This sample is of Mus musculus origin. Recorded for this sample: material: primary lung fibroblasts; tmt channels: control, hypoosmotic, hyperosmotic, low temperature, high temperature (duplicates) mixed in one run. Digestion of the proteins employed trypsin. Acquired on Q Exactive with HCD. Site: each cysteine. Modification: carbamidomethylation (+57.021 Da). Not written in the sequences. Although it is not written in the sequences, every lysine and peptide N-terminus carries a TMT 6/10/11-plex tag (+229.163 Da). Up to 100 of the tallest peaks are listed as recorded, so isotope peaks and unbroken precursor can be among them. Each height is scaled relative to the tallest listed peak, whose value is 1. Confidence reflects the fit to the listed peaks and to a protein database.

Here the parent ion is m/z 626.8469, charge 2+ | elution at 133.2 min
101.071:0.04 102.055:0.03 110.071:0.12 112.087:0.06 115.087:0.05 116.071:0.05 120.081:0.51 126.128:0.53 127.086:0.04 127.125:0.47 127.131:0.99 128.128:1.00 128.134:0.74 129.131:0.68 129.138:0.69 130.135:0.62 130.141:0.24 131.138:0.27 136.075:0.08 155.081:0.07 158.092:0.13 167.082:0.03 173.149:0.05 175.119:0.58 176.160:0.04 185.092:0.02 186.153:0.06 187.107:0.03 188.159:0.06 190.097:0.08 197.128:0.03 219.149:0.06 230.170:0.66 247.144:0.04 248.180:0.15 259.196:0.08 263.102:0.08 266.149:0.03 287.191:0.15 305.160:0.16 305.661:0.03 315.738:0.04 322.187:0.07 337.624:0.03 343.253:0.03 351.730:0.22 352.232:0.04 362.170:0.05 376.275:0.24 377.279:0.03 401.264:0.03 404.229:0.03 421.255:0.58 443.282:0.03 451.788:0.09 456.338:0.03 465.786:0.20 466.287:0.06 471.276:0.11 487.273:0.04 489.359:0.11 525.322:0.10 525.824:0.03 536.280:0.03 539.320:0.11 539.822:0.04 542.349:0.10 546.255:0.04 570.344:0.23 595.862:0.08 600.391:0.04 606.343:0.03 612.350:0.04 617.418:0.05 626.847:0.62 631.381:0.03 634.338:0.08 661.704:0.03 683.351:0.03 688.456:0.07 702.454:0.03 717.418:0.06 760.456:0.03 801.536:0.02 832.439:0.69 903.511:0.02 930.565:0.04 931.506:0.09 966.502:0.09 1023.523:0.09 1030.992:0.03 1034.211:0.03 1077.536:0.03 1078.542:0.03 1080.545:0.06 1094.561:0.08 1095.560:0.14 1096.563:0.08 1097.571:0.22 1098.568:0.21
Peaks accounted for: 112.087 imm. R-NH3, 120.081 imm. F, 126.128 tag reporter, 127.125 tag reporter, 127.131 tag reporter, 128.128 tag reporter, 128.134 tag reporter, 129.131 tag reporter, 129.138 tag reporter, 130.135 tag reporter, 130.141 tag reporter, 131.138 tag reporter, 158.092 y1-NH3, 167.082 int. PS-H2O, 175.119 y1, 185.092 int. PS, 187.107 int. SV, 219.149 int. VF-CO, 230.170 cleaved tag, 247.144 int. VF, 259.196 a1, 263.102 int. FD, 287.191 b1, 305.160 y2-NH3, 322.187 y2, 362.170 int. VFD, 404.229 y3-NH3, 421.255 y3, 443.282 a3, 471.276 b3, 536.280 y4, 542.349 a4, 546.255 int. PSVFD, 570.344 b4, 626.847 parent^2, 683.351 y5, 717.418 b5, 832.439 b6, 903.511 a7, 931.506 b7, 966.502 y8
What it could be:
#1 GPSVFDVFR (confidence 99%)
Modifications: only the fixed ones; Formula: C56[13C]4H90N13[15N]O15; Calculated mass: 1251.6815 Da; Intensity explained: 74%; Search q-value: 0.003; Organism: Mus musculus; Peptide ends: one end was not made by the enzyme